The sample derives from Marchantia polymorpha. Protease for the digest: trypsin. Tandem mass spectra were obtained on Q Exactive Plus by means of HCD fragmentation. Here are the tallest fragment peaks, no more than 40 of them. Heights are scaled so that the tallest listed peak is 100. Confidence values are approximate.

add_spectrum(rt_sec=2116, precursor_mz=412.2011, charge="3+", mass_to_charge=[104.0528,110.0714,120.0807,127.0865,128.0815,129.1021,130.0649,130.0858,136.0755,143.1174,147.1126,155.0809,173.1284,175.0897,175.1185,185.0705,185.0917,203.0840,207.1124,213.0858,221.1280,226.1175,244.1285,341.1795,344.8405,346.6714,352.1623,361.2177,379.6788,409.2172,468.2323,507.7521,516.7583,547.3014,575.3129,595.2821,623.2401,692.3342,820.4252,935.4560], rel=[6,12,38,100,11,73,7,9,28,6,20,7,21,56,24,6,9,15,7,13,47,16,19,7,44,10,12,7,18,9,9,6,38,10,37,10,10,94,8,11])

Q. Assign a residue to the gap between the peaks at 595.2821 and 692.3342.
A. The distance between the peaks is 97.0521, which fits the residue mass of proline (P), 97.0528.

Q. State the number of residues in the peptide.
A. Length: 11 residues.

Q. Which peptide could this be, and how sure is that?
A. AMPDKPGEFSR
Match confidence: near certain, 99%

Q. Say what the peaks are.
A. imm(M) 104.0528, imm(F) 120.0807, a2 175.0897, y1 175.1185, b2 203.0840, PDK internal 341.1795, y9^3+ 344.8405, y6^2+ 346.6714, y3 409.2172, y8^2+ 468.2323, y9-H2O^2+ 507.7521, y9^2+ 516.7583, y5 595.2821, y6 692.3342, y7 820.4252, y8 935.4560